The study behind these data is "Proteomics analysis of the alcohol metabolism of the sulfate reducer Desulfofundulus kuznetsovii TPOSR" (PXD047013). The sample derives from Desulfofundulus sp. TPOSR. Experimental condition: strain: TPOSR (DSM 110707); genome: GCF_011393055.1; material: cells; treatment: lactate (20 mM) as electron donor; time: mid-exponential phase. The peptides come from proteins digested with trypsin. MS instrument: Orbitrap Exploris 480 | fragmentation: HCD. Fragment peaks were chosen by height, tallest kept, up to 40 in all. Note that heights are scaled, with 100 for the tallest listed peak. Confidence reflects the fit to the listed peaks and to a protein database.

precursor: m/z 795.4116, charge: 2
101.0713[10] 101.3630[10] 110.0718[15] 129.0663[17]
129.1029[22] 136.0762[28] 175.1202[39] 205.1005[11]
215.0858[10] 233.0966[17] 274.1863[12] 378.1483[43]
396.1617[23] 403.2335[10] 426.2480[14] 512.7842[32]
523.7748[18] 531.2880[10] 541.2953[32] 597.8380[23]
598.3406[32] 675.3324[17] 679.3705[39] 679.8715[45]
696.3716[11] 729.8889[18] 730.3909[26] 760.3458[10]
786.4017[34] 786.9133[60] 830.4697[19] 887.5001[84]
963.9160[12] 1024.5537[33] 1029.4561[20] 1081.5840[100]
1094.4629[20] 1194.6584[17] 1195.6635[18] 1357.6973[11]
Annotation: imm H 110.0718, imm Y 136.0762, y1 175.1202, a2 205.1005, b2-H2O 215.0858, b2 233.0966, b3-H2O 378.1483, b3 396.1617, y3 403.2335, y9++ 512.7842, y10++ 541.2953, y11++ 597.8380, y11++ M+1 598.3406, y12++ 679.3705, y12++ M+1 679.8715, y13++ 729.8889, y13++ M+1 730.3909, b7 760.3458, prec-H2O++ 786.4017, y7 830.4697, y8 887.5001, y9 1024.5537, y10 1081.5840, y11 1194.6584, y11 M+1 1195.6635
Sequence: MTYIGHGGKEIVER, 99%
Elemental formula: C69H112N20O21S | Precursor mass error: +3.4 ppm | Explained intensity: 74% | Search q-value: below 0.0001 | Precursor neutral mass: 1588.809 Da